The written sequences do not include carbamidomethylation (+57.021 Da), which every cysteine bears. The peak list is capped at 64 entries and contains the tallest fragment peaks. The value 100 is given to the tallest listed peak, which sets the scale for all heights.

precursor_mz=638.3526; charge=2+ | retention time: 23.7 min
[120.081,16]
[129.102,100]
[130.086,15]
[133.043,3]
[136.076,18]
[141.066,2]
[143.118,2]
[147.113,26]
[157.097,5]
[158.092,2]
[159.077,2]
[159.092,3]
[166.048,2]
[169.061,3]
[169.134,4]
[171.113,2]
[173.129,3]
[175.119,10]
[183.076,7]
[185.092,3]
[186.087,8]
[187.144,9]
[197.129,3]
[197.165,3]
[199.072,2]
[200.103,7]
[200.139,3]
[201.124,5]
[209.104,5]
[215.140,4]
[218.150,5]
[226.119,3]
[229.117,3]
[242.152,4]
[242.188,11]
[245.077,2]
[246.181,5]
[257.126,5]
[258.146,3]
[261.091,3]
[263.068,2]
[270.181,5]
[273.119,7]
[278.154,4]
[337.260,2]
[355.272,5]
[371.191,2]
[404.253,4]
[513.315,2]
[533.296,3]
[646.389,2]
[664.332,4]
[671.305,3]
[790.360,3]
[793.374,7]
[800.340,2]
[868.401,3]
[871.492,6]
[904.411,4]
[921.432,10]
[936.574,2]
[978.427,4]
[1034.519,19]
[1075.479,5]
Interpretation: LKLQEMESAVK 0.99
Mods: none; Chemical formula: C55H98N14O18S; Error: +0.2 ppm; Matched intensity: 51%; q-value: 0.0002; Protein match: Myosin-9 (MYH9, P14105)
Fragment assignments: {"y1-18": 129.102, "y1-17": 130.086, "y1": 147.113, "b2": 242.188, "y2": 246.181, "y5-18(2+)": 258.146, "b3-18": 337.260, "b3": 355.272, "internal-LQE": 371.191, "y4": 404.253, "y5": 533.296, "y6": 664.332, "y7": 793.374, "y8-17": 904.411, "y8": 921.432, "y9": 1034.519}

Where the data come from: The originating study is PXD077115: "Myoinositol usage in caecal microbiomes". The sample was sourced from Gallus gallus. Culture cell pellets washed in PBS, lysed in SDS buffer, SDS-PAGE with in-gel trypsin digestion, C18 stage-tip cleanup; label-free LC-MS/MS on Orbitrap; protein-SIP analysis with Sipros4. Recorded for this sample: material: enrichment culture cell pellet from caecal digesta; treatment: 13C-labelled myo-inositol, 1 mM; dose: 1 mM; time: 8 hour incubation; medium: anaerobic minimal medium, 39 °C. For digestion, trypsin was used. Fragment spectra were generated by HCD and measured on Q Exactive HF.